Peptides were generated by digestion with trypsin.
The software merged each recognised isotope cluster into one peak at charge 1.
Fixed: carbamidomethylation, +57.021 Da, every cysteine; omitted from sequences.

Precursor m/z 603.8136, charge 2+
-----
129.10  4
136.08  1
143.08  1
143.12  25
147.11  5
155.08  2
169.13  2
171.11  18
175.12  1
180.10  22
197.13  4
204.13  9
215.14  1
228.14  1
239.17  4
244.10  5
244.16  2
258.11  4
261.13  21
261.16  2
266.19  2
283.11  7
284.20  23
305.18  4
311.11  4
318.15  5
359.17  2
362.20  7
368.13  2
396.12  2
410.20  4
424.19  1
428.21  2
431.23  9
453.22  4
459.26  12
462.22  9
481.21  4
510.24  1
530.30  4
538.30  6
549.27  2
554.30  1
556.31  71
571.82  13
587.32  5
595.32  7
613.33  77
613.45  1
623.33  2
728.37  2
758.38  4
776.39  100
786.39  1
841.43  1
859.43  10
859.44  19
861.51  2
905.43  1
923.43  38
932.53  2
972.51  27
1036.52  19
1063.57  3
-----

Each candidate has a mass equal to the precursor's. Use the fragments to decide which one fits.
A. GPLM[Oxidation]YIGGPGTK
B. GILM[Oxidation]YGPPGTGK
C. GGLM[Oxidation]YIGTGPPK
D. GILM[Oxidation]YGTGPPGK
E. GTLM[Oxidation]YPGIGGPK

B

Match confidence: 99%
Marked peaks: 129.10 (y1-H2O) | 136.08 (Imm-Y) | 143.12 (a2) | 147.11 (y1) | 155.08 (int GP) | 171.11 (b2) | 204.13 (y2) | 261.13 (int LM[Oxidation]) | 266.19 (b3-H2O) | 283.11 (int M[Oxidation]Y-CO) | 284.20 (b3) | 305.18 (y3) | 311.11 (int M[Oxidation]Y) | 362.20 (y4) | 368.13 (int M[Oxidation]YG) | 410.20 (int PPGTG) | 424.19 (int LM[Oxidation]Y) | 431.23 (b4) | 453.22 (y9-H2O++) | 459.26 (y5) | 462.22 (y9++) | 481.21 (int LM[Oxidation]YG) | 530.30 (b5-CH4SO) | 538.30 (y6-H2O) | 556.31 (y6) | 571.82 (precursor-CH4SO++) | 587.32 (b6-CH4SO) | 595.32 (y7-H2O) | 613.33 (y7) | 758.38 (y8-H2O) | 776.39 (y8) | 859.43 (y9-CH4SO) | 905.43 (y9-H2O) | 923.43 (y9) | 972.51 (y10-CH4SO) | 1036.52 (y10)